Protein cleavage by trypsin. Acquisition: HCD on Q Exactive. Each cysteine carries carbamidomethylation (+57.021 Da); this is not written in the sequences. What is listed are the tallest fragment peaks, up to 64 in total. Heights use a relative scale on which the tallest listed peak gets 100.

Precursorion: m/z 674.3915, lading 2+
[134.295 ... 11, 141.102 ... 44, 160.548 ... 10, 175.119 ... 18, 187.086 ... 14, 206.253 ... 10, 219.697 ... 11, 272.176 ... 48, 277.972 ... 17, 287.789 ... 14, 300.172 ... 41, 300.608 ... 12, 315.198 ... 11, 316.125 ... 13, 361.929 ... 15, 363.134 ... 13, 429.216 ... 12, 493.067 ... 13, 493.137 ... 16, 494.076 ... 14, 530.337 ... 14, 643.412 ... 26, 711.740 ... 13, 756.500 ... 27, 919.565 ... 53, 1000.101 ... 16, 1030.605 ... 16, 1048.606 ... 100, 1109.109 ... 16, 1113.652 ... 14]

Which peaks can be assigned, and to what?
y1 +R at 175.119 | y4 +ELL at 530.337 | y5 +L at 643.412 | y6 +L at 756.500 | y7 +Y at 919.565 | y8 +E at 1048.606 | b2 +LW at 300.172 | b3 +E at 429.216 | y8-H2O at 1030.605 | a2 at 272.176

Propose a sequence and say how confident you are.
LWEYLLELLR
Confidence: 99%
Could also be: -

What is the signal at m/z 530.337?
m/z 530.337 represents y4, namely the last 4 residues (ELLR), charge 1+.

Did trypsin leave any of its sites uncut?
No, none.

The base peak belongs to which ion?
mz=1048.606; ion=y8; description=the last 8 residues (EYLLELLR), charge 1+

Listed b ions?
b2 and b3.